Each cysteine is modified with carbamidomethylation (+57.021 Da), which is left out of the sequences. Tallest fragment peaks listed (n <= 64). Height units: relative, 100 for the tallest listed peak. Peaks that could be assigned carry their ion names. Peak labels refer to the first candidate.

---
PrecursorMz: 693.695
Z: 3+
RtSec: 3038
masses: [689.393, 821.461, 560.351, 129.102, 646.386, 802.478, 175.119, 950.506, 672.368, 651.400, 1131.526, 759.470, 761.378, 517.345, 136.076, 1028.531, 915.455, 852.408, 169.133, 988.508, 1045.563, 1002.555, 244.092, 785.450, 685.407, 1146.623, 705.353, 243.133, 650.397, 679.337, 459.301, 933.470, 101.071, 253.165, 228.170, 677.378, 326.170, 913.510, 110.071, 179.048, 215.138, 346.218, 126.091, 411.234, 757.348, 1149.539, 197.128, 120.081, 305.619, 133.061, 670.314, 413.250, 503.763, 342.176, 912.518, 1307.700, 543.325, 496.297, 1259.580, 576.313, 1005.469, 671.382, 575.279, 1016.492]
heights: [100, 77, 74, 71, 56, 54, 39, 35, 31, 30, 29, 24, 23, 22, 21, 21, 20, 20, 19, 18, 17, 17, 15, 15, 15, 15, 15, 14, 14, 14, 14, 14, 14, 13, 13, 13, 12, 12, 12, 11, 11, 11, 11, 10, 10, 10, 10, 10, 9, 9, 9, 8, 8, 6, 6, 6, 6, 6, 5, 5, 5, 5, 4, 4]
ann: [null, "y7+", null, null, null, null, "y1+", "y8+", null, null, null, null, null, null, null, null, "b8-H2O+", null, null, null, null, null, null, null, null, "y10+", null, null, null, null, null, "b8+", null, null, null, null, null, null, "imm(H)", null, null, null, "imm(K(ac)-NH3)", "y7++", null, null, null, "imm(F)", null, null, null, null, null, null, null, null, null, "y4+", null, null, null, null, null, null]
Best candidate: AFK[+42.0106]DTGK[+42.0106]TPVEPEVAIHR (confidence 75%); alternatively [+42.0106]-AFKDTGK[+42.0106]TPVEPEVAIHR (confidence 10%); alternatively [+42.0106]-AFK[+42.0106]DTGKTPVEPEVAIHR (confidence 5%)
Protein match: Small ribosomal subunit protein uS10 (Rps20, P60867)
Location: 2-19
Species: Mus musculus

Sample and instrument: Sample source (organism): Mus musculus. Recorded for this sample: genotype: PABPN1 knockdown (shRNA); extract: acetyl-lysine peptide enrichment. Digestion of the proteins employed trypsin. Instrument for these spectra: Q Exactive.